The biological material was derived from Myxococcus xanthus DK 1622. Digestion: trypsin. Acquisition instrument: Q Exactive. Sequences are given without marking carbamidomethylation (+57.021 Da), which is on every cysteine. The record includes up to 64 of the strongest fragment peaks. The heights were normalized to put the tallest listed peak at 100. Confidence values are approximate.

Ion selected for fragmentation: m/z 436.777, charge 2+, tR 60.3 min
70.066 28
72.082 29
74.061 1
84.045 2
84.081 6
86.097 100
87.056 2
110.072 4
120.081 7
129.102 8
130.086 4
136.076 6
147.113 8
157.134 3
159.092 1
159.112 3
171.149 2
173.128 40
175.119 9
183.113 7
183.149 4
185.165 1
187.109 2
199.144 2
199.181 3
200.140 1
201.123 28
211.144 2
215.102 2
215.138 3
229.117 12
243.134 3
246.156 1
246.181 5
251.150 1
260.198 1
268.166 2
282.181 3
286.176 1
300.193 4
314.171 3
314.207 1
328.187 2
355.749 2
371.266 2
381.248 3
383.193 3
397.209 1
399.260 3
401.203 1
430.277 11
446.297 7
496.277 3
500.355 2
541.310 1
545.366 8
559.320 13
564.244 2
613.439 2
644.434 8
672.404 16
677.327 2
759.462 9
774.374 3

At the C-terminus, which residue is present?
K (lysine).

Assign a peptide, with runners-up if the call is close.
1. LDVVSLVK, 99%

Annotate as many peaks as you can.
[(147.113, "y1 +K"), (246.181, "y2 +V"), (446.297, "y4 +SL"), (545.366, "y5 +V"), (644.434, "y6 +V"), (759.462, "y7 +D"), (229.117, "b2 +LD"), (328.187, "b3 +V"), (129.102, "y1-H2O"), (130.086, "y1-NH3"), (215.138, "y4-NH3++"), (314.207, "y6-NH3++"), (496.277, "b5-H2O"), (201.123, "a2"), (300.193, "a3"), (159.112, "internal-VS-CO"), (171.149, "internal-VV-CO"), (187.109, "internal-VS"), (199.144, "internal-VV"), (215.102, "internal-DV"), (268.166, "internal-VVS-H2O"), (286.176, "internal-VVS"), (314.171, "internal-DVV"), (399.260, "internal-VVSL"), (401.203, "internal-DVVS"), (72.082, "imm(V)"), (84.081, "imm(K-NH3)"), (86.097, "imm(L/I)")]

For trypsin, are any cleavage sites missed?
There are none.